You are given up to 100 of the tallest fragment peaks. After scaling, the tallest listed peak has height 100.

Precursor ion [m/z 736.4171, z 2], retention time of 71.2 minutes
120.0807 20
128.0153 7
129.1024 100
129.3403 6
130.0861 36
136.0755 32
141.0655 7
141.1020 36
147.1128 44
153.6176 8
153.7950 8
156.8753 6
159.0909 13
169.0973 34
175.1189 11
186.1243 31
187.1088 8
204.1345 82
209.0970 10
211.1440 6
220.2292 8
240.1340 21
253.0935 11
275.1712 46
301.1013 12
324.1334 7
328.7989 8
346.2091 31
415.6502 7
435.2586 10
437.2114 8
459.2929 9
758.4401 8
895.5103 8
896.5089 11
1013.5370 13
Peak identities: 147.1128 [y1 +K], 204.1345 [y2 +G], 275.1712 [y3 +A], 346.2091 [y4 +A], 459.2929 [y5 +I], 758.4401 [y8 +DAL], 435.2586 [b4], 1013.5370 [b10], 129.1024 [y1-H2O], 130.0861 [y1-NH3], 186.1243 [y2-H2O], 187.1088 [y2-NH3], 141.1020 [internal PA-CO], 169.0973 [internal PA], 211.1440 [internal LP], 240.1340 [internal PAA], 253.0935 [internal HD], 437.2114 [internal HDAL]
Candidate: [-17.0265]-QLLPAAHDALIAAGK, 98%
Molecular formula: C67H110N18O19 | Precursor error: +0.1 ppm | Intensity explained: 74% | Residues the ladder does not order: Q1-P4, A5-H7, D8-L10

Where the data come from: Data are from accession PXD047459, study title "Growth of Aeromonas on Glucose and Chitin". Species listed for the study: Aeromonas bestiarum and Aeromonas rivuli. Recorded for this sample: strain: DSM 13956; material: culture supernatant (secretome); medium: M9 minimal medium with amorphous chitin 0.5 g/L. The protease used was trypsin. Spectra were recorded on Q Exactive HF using HCD fragmentation.